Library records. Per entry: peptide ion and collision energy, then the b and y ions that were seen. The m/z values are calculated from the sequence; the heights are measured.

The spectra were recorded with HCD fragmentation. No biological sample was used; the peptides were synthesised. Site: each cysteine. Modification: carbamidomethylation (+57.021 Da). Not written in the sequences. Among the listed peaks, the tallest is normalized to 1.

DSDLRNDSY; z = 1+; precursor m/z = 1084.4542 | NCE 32
767.3682[1.000] (y6+)
816.3483[0.326] (b7+)
969.4272[0.280] (y8+)
318.0932[0.134] (b3+)
587.2784[0.083] (b5+)
701.3213[0.068] (b6+)
903.3802[0.038] (b8+)
654.2842[0.033] (y5+)
431.1772[0.031] (b4+)
882.3952[0.020] (y7+)
269.1132[0.015] (y2+)
203.0663[0.014] (b2+)
498.1831[0.010] (y4+)

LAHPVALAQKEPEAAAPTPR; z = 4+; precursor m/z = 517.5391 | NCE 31
470.2722[1.000] (y4+)
235.6397[0.409] (y4++)
728.4014[0.325] (b14++)
763.9199[0.244] (b15++)
322.1874[0.221] (b3+)
692.8828[0.191] (b13++)
541.3093[0.181] (y5+)
272.1717[0.109] (y2+)
702.4297[0.097] (b7+)
589.3456[0.087] (b6+)
612.3464[0.080] (y6+)
683.3597[0.069] (y13++)
901.5254[0.062] (b9+)
373.2194[0.057] (y3+)
773.4669[0.055] (b8+)
271.1583[0.054] (y5++)
579.8351[0.049] (b11++)
628.3427[0.039] (y18+++)
799.4385[0.035] (b16++)
175.1190[0.032] (y1+)
909.4789[0.021] (y9+)
455.2431[0.013] (y9++)

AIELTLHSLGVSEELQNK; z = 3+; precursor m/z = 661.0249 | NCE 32
185.1284[1.000] (b2+)
898.9731[0.945] (y16++)
847.4156[0.834] (y7+)
261.1557[0.540] (y2+)
1003.5055[0.519] (y9+)
631.3409[0.502] (y5+)
1203.6216[0.460] (y11+)
670.8439[0.438] (y12++)
1035.5834[0.429] (b10+)
760.3835[0.428] (y6+)
834.4518[0.415] (y15++)
502.2984[0.371] (y4+)
314.1711[0.339] (b3+)
147.1128[0.273] (y1+)
777.9097[0.252] (y14++)
389.2143[0.245] (y3+)
1340.6804[0.196] (y12+)
1116.5895[0.188] (y10+)
727.3859[0.144] (y13++)
946.4840[0.115] (y8+)
865.4778[0.105] (b8+)
1134.6517[0.071] (b11+)
518.2953[0.054] (b10++)
424.2114[0.048] (y7++)
978.5618[0.047] (b9+)
427.2551[0.044] (b4+)
1453.7645[0.040] (y13+)
528.3028[0.035] (b5+)
955.5151[0.026] (y17++)
433.2425[0.024] (b8++)

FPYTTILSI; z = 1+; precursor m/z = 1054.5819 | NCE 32
723.3712[1.000] (b6+)
610.2871[0.959] (b5+)
509.2395[0.816] (b4+)
245.1284[0.791] (b2+)
408.1918[0.736] (b3+)
836.4553[0.319] (b7+)
219.1339[0.148] (y2+)
332.2180[0.121] (y3+)
923.4873[0.108] (b8+)

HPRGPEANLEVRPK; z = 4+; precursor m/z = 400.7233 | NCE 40
499.3351[1.000] (y4+)
430.2121[0.769] (b8++)
628.3777[0.528] (y5+)
373.1906[0.490] (b7++)
337.6721[0.422] (b6++)
244.1656[0.342] (y2+)
371.2345[0.312] (y6++)
400.2667[0.308] (y3+)
745.3740[0.243] (b7+)
674.3369[0.207] (b6+)
859.4169[0.204] (b8+)
235.1190[0.142] (b2+)
147.1128[0.107] (y1+)
741.4617[0.102] (y6+)
250.1712[0.099] (y4++)
273.1508[0.070] (b5++)
224.6244[0.046] (b4++)
486.7541[0.037] (b9++)
448.2415[0.034] (b4+)
855.5047[0.029] (y7+)
545.2943[0.024] (b5+)
196.1137[0.021] (b3++)
727.3866[0.021] (b13++)
391.2201[0.020] (b3+)
605.3329[0.011] (y11++)
167.1165[0.010] (y4+++)

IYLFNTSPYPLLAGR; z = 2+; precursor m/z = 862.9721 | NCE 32
886.5145[1.000] (y8+)
277.1547[0.712] (b2+)
973.5466[0.522] (y9+)
1188.6372[0.416] (y11+)
1074.5942[0.344] (y10+)
1335.7056[0.295] (y12+)
626.3984[0.245] (y6+)
390.2387[0.233] (b3+)
303.1775[0.103] (y3+)
1448.7897[0.101] (y13+)
232.1404[0.081] (y2+)
416.2616[0.060] (y4+)
789.4617[0.046] (y7+)
175.1190[0.029] (y1+)
537.3071[0.019] (b4+)
443.7609[0.018] (y8++)
651.3501[0.013] (b5+)
752.3978[0.007] (b6+)

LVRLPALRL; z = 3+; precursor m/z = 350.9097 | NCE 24
469.3189[1.000] (y8++)
419.7847[0.396] (y7++)
472.3242[0.179] (y4+)
482.3449[0.141] (b4+)
401.2871[0.130] (y3+)
569.3770[0.111] (y5+)
369.2609[0.079] (b3+)
285.1921[0.076] (y5++)
290.2025[0.055] (b5++)
241.6761[0.029] (b4++)
288.2030[0.029] (y2+)
185.1341[0.020] (b3++)
650.4348[0.015] (b6+)
325.7210[0.015] (b6++)
213.1598[0.014] (b2+)
682.4610[0.013] (y6+)
460.3136[0.005] (b8++)
132.1019[0.003] (y1+)
201.1472[0.002] (y3++)

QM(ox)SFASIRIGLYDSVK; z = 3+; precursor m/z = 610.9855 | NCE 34
611.3035[1.000] (y5+)
778.4276[0.518] (y14++)
147.1128[0.464] (y1+)
661.3774[0.420] (y12++)
625.8588[0.267] (y11++)
734.9116[0.193] (y13++)
333.2133[0.144] (y3+)
246.1812[0.087] (y2+)
781.4091[0.053] (y7+)
894.4931[0.047] (y8+)
582.3428[0.043] (y10++)
525.8007[0.038] (y9++)
1050.5942[0.038] (y9+)
276.1013[0.035] (b2+)
448.2402[0.031] (y4+)
692.3581[0.029] (b12++)
842.9218[0.022] (b15++)